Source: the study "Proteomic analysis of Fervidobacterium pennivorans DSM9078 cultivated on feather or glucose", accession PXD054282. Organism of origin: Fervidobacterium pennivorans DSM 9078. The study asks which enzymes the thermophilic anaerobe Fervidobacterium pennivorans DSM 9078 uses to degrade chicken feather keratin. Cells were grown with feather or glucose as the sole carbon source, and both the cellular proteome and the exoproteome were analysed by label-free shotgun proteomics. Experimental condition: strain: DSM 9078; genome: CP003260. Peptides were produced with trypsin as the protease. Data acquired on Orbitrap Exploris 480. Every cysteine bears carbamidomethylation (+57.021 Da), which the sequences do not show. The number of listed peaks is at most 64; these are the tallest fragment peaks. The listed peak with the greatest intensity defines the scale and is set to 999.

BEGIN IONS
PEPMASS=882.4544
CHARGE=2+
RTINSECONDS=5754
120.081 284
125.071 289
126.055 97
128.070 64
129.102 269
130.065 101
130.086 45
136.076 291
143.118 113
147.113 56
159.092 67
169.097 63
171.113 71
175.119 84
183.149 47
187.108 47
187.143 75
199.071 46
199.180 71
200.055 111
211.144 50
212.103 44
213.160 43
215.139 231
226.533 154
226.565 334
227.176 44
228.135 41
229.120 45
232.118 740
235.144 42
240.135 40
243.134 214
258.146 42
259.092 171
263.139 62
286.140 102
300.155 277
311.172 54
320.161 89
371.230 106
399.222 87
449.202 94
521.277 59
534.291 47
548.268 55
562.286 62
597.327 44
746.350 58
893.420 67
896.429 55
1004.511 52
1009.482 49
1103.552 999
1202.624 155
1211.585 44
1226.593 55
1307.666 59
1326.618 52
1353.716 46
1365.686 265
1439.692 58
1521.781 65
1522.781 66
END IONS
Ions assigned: {"y1 +R": 175.12, "y6": 746.35, "y7 +F": 893.42, "y9 +PI": 1103.55, "y10 +V": 1202.62, "y11 +Y": 1365.69, "y13 +GV": 1521.78, "b2 +IE": 243.13, "b3 +G": 300.16, "b4 +V": 399.22, "b5 +Y": 562.29, "a2": 215.14, "a4": 371.23, "a5": 534.29, "PI-CO internal": 183.15, "PI internal": 211.14, "VY-CO internal": 235.14, "VY internal": 263.14, "EGV internal": 286.14, "GVY internal": 320.16, "EGVY internal": 449.20, "PIFY internal": 521.28, "imm. F": 120.08, "imm. Y": 136.08, "y13 iso1": 1522.78}
Hits:
#1 IEGVYVPIFYSYTGR | 0.99
Molecular formula: C85H122N18O23
Calculated mass: 1762.8930 Da
Intensity explained: 50%
Organism: Fervidobacterium pennivorans
Neutral mass: 1762.894 Da
Order not shown by the fragments: I1-E2, P7-I8, Y10-G14